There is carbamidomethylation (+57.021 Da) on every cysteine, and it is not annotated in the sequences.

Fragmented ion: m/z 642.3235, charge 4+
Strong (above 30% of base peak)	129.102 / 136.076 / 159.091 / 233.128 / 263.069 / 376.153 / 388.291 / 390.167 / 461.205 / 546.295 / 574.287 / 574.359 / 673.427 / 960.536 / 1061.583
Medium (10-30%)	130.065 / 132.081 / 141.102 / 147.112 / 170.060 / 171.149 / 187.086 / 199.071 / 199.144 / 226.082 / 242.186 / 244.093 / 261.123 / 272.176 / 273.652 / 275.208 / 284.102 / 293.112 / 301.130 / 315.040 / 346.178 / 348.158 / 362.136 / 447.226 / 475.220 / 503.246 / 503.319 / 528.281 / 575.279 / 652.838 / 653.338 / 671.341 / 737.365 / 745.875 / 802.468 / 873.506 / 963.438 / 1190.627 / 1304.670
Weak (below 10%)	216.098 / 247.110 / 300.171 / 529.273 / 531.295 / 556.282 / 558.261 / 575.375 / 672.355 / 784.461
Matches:
  VVM[Oxidation]DIPYELWNETSAEVADLKK [99%]
Mass error: -0.9 ppm | Share of listed intensity explained: 83% | Backbone bonds with an ion: 19 of 21 | Source protein: Protein canopy homolog 3 (CNPY3, Q9BT09) | Measured neutral mass: 2565.265 Da
Assigned peaks:
y1-H2O 129.10
immonium Y 136.08
y1 147.11
immonium W 159.09
a2 171.15
b2 199.14
int. NE-CO 216.10
int. NE-H2O 226.08
int. PY-CO 233.13
int. LK 242.19
int. NE 244.09
int. VM[Oxidation] 247.11
int. PY 261.12
int. M[Oxidation]D 263.07
int. LW-CO 272.18
y2 275.21
int. YE 293.11
int. LW 300.17
int. WN 301.13
b3 346.18
int. VM[Oxidation]D 362.14
int. M[Oxidation]DI 376.15
y3 388.29
int. PYE 390.17
b4 461.21
int. VM[Oxidation]DI 475.22
int. IPYE 503.25
y4 503.32
y10++ 531.30
a5 546.30
b5-H2O 556.28
b5 574.29
y5 574.36
y12++ 652.84
b6-H2O 653.34
b6 671.34
y6 673.43
y13-NH3++ 737.37
y13++ 745.88
y7-H2O 784.46
y7 802.47
y8 873.51
y9 960.54
b8 963.44
y10 1061.58
y11 1190.63
y12 1304.67

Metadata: Species sampled: Homo sapiens. Proteins were digested with trypsin. Fragmentation was carried out by HCD.